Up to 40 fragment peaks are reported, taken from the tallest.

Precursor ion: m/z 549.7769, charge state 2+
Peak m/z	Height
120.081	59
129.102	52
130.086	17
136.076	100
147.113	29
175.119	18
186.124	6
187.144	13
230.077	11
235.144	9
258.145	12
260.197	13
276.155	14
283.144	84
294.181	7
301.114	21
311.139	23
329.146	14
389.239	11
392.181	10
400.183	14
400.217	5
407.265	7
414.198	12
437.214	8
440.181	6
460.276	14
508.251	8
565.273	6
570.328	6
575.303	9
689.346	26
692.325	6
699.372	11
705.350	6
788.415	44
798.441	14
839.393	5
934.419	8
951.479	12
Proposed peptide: FYVNDALEK (confidence 99%)
Molecular formula: C51H75N11O16 | Calculated mass: 1097.5393 Da | Error: -0.1 ppm | Matched intensity: 77% | Protein match: RNA-splicing ligase RtcB homolog (RTCB, Q9Y3I0) | Location: 36-44 | Neutral mass: 1097.539 Da
Peaks accounted for:
120.081,Imm-F
129.102,y1-H2O
130.086,y1-NH3
136.076,Imm-Y
147.113,y1
230.077,int. ND
258.145,y2-H2O
276.155,y2
283.144,a2
301.114,int. NDA
311.139,b2
329.146,int. VND
389.239,y3
400.183,int. VNDA
414.198,int. NDAL
460.276,y4
575.303,y5
689.346,y6
788.415,y7
951.479,y8

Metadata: The sample was taken from Homo sapiens. Sample conditions: clinical group: histologically normal; time: adult; material: monocytes; extract: basic reversed-phase peptide fractionation; method: basic reversed-phase fractionation, LTQ Orbitrap Elite; fraction: 06. Fragmentation was carried out by HCD.